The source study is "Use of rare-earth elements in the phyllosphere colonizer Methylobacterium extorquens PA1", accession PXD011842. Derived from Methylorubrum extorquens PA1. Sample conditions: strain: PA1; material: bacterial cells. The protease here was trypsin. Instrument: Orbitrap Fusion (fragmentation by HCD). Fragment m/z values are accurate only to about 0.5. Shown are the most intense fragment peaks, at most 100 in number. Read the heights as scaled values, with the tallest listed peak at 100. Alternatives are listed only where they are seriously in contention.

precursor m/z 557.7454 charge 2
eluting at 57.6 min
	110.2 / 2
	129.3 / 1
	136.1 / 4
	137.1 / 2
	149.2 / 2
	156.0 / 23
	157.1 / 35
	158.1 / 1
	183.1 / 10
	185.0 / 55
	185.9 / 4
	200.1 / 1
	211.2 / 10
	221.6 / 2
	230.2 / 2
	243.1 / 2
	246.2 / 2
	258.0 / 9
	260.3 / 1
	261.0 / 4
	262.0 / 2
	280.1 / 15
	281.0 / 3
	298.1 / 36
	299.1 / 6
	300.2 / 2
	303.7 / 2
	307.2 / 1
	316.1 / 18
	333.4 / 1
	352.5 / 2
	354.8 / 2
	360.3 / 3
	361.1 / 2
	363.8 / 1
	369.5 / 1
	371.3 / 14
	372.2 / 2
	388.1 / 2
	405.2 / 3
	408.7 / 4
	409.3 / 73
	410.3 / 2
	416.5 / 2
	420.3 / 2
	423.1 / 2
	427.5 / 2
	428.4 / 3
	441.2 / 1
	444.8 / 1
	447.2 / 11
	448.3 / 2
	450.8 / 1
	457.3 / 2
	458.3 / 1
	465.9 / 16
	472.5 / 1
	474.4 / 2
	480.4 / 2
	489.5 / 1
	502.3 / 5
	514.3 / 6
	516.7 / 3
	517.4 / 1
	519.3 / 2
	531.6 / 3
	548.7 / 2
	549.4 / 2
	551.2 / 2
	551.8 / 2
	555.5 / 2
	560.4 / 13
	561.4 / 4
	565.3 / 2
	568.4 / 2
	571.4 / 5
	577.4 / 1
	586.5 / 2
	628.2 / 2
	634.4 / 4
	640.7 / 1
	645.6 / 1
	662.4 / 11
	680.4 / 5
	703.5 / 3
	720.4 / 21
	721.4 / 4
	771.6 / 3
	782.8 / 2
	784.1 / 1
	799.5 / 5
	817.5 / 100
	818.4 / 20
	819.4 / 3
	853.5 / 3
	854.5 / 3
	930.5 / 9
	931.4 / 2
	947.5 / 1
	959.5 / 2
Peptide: SPLPC(cam)LMC(cam)H
Posterior probability: 99%
Calculated monoisotopic mass: 1113.4769 Da
Precursor error: -0.6 ppm
Backbone bonds with an ion: 8 of 8
Residues whose order the peaks leave open: none
Peak annotations: 817.5 (y6), 409.3 (y6²⁺), 185.0 (b2), 298.1 (b3 or y2-H2O), 157.1 (a2), 156.0 (y1), 720.4 (y5), 818.4 (y6 iso1), 316.1 (y2), 465.9 (y7²⁺), 280.1 (b3-H2O), 560.4 (y4), 447.2 (y3), 930.5 (y7), 514.3 (y8²⁺), 799.5 (b7), 721.4 (y5 iso1), 561.4 (y4 iso1), 448.3 (y3 iso1), 931.4 (y7 iso1)